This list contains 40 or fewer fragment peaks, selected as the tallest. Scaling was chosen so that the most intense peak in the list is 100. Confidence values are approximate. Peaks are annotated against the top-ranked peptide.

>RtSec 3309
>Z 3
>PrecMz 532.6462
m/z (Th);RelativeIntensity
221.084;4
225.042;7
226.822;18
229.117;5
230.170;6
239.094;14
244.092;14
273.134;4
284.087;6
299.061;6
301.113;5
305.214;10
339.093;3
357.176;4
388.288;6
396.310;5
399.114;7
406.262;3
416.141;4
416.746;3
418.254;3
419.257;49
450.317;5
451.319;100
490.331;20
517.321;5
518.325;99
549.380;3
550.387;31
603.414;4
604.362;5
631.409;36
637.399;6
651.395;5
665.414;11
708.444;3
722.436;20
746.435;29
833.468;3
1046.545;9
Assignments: 451.319 (y1), 550.387 (y2), 665.414 (y3), 722.436 (y4), 419.257 (b1), 518.325 (b2), 631.409 (b3), 746.435 (b4), 1046.545 (b7), 833.468 (y5-NH3), 416.746 (y5-H2O^2), 490.331 (a2), 603.414 (a3), 229.117 (LD internal), 244.092 (DQ internal), 301.113 (DQG internal), 357.176 (LDQ internal), 416.141 (DQGD internal), 305.214 (tag ion)
Assignment: (tmtpro)-NVLDQGDVK(tmtpro)
Estimated confidence: 99%
PTMs: a TMTpro tag on the N-terminus and a TMTpro tag on K9
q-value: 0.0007
Source protein: Tetratricopeptide repeat protein (Bd0831, Q6MPL8)
Location: 384-392
Order not fixed by the main ion series: none

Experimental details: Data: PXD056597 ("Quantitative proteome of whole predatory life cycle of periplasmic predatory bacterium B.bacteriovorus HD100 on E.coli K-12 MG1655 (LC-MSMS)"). This one is from Bdellovibrio bacteriovorus HD100. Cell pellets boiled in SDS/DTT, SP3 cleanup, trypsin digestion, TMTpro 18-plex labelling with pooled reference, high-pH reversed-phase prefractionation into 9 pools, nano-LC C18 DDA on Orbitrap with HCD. The proteins underwent trypsin digestion. Note that the instrument was Orbitrap Fusion Lumos.